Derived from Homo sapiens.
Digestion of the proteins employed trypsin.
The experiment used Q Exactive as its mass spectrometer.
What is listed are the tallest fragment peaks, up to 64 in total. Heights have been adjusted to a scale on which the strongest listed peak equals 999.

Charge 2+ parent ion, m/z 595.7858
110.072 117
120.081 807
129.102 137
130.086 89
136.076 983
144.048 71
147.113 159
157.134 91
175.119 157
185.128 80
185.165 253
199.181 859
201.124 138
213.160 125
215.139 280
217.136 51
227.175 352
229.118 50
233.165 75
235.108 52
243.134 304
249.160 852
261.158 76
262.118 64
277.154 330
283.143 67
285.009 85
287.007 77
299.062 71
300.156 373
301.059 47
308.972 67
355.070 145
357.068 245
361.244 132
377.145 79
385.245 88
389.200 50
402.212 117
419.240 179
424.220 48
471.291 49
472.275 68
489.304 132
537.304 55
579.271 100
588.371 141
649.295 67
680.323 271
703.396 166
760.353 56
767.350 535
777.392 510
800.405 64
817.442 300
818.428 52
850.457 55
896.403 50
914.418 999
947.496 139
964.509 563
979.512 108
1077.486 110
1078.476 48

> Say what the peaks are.
y1 +R 175.12; y3 +PF 419.24; y4 +C[Carbamidomethyl] 579.27; y5 +T 680.32; y6 +S 767.35; y7 +F 914.42; y8 +Y 1077.49; b2 +LY 277.15; b3 +F 424.22; y3-NH3 402.21; y7-H2O 896.40; a2 249.16; int FS 235.11; imm F 120.08; imm Y 136.08

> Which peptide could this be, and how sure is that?
LYFSTC[Carbamidomethyl]PFR, 99%
Likely co-fragmented peptide: LLFNDVQTLK, 2+, precursor 595.84. Ions: y1 147.11; b2 227.18; y3 361.24; y4 489.30; y5 588.37; y6 703.40; y7 817.44; y8 964.51